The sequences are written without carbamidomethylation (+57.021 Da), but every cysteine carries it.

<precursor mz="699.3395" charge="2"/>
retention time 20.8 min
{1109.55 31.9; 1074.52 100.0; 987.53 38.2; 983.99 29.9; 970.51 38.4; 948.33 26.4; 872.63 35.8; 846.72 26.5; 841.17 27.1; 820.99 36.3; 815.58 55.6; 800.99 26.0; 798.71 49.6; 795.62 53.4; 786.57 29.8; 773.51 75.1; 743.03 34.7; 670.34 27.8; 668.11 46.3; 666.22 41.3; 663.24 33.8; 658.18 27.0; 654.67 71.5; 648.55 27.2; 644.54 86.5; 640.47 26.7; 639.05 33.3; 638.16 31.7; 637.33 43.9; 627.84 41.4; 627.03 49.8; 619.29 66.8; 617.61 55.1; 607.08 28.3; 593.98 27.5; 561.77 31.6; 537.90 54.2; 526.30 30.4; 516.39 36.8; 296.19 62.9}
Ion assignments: y10 at 1074.52, y6 at 644.54, y7 at 773.51, y11++ at 619.29, a2 at 296.19, y10++ at 537.90, y9 at 987.53, y5 at 516.39, y8 at 872.63, b9 at 1109.55, b4 at 526.30, b5-H2O at 607.08
Top hit: CYSDVEKLNAAK [0.99]
Formula: C59H96N16O21S
Error: -0.9 ppm
Bond coverage: 8 of 11
Species: Homo sapiens
Measured neutral mass: 1396.664 Da
Termini: one end was not made by the enzyme
Stretches of unproven order: L8-N9, A10-K12

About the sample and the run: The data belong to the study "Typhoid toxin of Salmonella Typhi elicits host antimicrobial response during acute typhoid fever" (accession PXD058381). Organism(s): Homo sapiens. The sample: material: blood plasma, immunodepleted of 14 abundant proteins. Enzymatic digestion was performed using trypsin. Measured on LTQ Orbitrap Elite (CID). Low-resolution MS/MS; allow 0.5 m/z on fragment masses.